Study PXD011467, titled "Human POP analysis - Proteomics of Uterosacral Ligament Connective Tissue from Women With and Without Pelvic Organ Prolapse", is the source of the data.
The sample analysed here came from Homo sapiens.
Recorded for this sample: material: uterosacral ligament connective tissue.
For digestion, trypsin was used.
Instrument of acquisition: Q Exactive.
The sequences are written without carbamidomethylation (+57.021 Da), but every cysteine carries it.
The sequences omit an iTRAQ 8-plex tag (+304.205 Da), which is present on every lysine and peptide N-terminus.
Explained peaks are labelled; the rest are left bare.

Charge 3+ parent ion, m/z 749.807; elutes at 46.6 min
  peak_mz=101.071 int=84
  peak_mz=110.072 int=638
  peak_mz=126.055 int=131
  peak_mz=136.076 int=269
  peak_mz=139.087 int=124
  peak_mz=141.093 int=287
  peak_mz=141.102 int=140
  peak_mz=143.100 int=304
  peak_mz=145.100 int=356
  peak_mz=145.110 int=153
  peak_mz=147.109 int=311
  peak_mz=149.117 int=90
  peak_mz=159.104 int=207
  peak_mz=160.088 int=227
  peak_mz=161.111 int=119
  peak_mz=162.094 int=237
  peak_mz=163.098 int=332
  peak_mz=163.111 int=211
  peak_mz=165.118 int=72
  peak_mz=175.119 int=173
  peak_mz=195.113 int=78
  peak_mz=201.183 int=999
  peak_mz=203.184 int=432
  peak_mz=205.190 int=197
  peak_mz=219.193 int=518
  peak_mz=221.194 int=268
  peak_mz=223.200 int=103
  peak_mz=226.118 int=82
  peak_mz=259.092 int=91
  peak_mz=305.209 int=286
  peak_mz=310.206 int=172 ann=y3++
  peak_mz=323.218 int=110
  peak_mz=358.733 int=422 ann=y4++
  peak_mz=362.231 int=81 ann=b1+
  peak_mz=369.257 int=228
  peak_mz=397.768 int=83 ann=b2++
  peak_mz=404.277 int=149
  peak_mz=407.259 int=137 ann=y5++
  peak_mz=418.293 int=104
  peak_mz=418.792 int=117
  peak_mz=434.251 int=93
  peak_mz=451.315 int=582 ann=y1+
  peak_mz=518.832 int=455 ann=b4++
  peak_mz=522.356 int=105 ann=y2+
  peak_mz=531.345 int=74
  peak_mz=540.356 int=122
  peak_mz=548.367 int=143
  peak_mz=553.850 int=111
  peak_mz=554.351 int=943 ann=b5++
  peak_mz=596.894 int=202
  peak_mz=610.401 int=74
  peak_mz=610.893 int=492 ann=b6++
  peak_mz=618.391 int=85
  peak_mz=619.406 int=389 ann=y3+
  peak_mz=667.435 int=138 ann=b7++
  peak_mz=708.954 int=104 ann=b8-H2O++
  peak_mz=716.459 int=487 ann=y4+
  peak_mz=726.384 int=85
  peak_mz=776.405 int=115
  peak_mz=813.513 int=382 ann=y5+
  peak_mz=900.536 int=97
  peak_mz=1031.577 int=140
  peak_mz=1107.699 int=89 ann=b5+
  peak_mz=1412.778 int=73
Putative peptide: GKLEAIITPPPAK [99%]
Modifications: only the fixed ones
Calculated mass: 2246.4130 Da
Intensity explained: 34%
Bond coverage: 11 of 12
From protein: Core histone macro-H2A.1 (MACROH2A1, O75367)
Residues: 122-134
Order not fixed by the main ion series: L3-E4